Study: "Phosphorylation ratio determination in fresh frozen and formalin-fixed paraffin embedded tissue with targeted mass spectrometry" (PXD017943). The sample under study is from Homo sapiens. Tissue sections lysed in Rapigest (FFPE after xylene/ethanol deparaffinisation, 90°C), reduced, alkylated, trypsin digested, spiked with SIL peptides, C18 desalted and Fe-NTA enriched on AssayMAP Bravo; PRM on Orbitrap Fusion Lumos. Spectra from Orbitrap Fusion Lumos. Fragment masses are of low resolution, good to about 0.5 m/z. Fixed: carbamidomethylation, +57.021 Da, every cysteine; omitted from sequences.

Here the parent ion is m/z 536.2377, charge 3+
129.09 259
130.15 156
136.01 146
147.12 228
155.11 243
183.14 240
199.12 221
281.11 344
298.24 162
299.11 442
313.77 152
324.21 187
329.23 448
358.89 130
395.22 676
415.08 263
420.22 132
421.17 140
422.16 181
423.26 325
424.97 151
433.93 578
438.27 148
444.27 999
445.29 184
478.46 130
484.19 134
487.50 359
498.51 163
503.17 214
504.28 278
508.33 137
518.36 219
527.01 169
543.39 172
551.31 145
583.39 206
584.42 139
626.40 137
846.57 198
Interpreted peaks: -
ID: no peptide assigned
Precursor neutral mass: 1605.691 Da